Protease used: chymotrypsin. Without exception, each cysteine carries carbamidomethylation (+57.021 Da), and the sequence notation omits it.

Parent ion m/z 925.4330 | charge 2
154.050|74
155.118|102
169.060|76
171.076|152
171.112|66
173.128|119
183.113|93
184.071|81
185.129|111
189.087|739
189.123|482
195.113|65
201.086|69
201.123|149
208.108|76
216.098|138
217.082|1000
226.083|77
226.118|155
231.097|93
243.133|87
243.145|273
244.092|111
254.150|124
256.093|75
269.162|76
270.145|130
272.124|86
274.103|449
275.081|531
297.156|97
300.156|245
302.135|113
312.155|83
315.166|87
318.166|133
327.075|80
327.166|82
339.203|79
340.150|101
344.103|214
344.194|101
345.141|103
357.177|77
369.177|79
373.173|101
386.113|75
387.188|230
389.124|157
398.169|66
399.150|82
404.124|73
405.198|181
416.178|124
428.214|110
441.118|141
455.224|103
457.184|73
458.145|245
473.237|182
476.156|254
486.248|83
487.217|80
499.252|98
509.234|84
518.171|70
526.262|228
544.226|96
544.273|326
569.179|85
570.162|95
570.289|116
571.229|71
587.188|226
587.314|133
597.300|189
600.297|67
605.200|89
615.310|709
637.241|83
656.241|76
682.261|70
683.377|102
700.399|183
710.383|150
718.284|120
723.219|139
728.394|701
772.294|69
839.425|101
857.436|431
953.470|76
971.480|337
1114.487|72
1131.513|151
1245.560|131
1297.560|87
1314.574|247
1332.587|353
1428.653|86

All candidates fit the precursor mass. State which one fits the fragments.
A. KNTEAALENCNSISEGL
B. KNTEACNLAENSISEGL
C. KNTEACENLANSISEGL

Option: A; peptide: KNTEAALENCNSISEGL.

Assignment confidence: 99%
Peak identities: 217.082 is int(SE), 189.087 is int(SE-CO), 615.310 is b6, 728.394 is b7, 275.081 is int(NC), 189.123 is y2, 274.103 is int(SEG), 857.436 is b8, 1332.587 is b12, 971.480 is b9, 544.273 is b5, 243.145 is b2, 476.156 is int(NCNS), 1314.574 is b12-H2O, 300.156 is y3-H2O, 387.188 is y4-H2O, 526.262 is b5-H2O, 597.300 is b6-H2O, 700.399 is a7, 473.237 is b4, 405.198 is y4, 389.124 is int(NCN), 226.118 is b2-NH3, 1131.513 is b10, 710.383 is b7-H2O, 201.123 is int(SI), 216.098 is int(NT), 587.314 is a6, 318.166 is y3, 1245.560 is b11, 416.178 is int(NTEA), 173.128 is int(SI-CO), 302.135 is int(TEA), 244.092 is int(EN), 185.129 is int(AL), 428.214 is int(ALEN), 345.141 is int(NTE), 455.224 is b4-H2O, 373.173 is int(TEAA), 839.425 is b8-H2O, 344.194 is b3, 297.156 is int(NSI-H2O), 183.113 is int(SI-H2O), 231.097 is int(TE), 243.133 is int(LE), 315.166 is int(NSI), 272.124 is int(EAA), 1428.653 is b13-NH3, 486.248 is b9++, 327.166 is b3-NH3, 357.177 is int(LEN), 226.083 is int(EN-H2O), 953.470 is b9-H2O, 256.093 is int(SEG-H2O), 386.113 is int(ENC-H2O), 404.124 is int(ENC), 1114.487 is b10-NH3, 201.086 is int(EA), 171.112 is y2-H2O